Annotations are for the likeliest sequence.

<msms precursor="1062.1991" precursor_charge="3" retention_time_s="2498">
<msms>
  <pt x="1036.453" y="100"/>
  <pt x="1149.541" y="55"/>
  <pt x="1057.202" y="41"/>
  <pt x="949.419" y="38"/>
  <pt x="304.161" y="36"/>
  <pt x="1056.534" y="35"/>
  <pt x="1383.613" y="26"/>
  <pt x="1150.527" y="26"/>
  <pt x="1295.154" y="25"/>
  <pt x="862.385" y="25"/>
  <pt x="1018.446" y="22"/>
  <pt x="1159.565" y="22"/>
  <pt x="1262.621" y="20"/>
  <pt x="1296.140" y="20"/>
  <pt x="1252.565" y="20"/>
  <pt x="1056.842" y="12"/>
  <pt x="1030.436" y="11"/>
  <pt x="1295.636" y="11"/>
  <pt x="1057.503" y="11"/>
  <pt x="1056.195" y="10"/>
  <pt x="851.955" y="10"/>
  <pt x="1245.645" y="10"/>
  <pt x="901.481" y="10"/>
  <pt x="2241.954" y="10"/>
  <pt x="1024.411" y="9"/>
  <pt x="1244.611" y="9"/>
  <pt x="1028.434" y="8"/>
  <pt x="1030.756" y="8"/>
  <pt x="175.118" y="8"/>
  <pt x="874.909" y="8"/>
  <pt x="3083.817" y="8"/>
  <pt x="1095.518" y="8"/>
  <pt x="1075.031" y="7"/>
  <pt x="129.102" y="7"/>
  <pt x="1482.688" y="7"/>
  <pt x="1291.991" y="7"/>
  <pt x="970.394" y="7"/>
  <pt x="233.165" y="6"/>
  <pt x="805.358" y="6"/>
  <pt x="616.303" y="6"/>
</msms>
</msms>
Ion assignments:
* 175.118 = y1 +R
* 616.303 = y5
* 1252.565 = y10
* 1383.613 = y11 +M
* 1482.688 = y12 +V
* 1095.518 = y18 2+
* 1159.565 = y19 2+ +K
* 1244.611 = y21 2+ +AV
* 1295.154 = y22 2+ +T
* 851.955 = b15 2+
* 901.481 = b16 2+ +V
* 1075.031 = b19 2+ +MSE
* 1056.195 = precursor-H2O 3+
* 1056.534 = precursor-NH3 3+
Proposed peptide: (-17.03)-QKENLTAVKLESIHQVMSEYKENETPR
Chance of being right: 90%
Next best: n/a
Modifications: cyclisation to pyroglutamate on the N-terminus; Intensity explained: 28%; Bond coverage: 10 of 26; Species: Homo sapiens; Observed mass: 3183.575 Da; Residues the ladder does not order: Q1-L5, A7-V8, L10-Q15, S18-E19, Y20-E22, N23-P26

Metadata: Material from Homo sapiens was analysed. The protease here was trypsin. The method of fragmentation was HCD.